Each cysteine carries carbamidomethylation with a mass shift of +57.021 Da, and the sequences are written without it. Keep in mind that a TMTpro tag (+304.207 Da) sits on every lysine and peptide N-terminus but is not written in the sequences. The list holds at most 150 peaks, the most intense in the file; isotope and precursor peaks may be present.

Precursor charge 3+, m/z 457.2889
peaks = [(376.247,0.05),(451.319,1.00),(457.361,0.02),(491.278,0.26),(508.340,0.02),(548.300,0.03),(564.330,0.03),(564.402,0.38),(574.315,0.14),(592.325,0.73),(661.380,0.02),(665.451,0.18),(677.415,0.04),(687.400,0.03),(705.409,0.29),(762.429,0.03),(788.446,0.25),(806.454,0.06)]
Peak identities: y1 at 451.319, b3 at 592.325, y2 at 564.402, b4 at 705.409, b2 at 491.278, b5-H2O at 788.446, y3 at 665.451, b3-H2O at 574.315, b5 at 806.454, b1 at 376.247, a4 at 677.415, b4-H2O at 687.400, a3 at 564.330
ID: ADTLTLK, probability 99%
PTMs: only the fixed ones
Calculated monoisotopic mass: 1368.8474 Da
Share of listed intensity explained: 97%
Bond coverage: 6 of 6
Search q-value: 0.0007
Order taken from the database: none

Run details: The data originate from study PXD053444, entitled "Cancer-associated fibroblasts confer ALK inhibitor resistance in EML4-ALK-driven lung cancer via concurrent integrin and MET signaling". Source species: Homo sapiens. Conditions of this sample: run type: fraction series; extract: whole proteome (no phospho-enrichment); tmt channels: vehicle (DMSO) or ALK inhibitor (AL1), monoculture or coculture with fibroblasts, 4 replicates each; fraction: 17. Peptides were generated by digestion with trypsin. Instrument used: Q Exactive.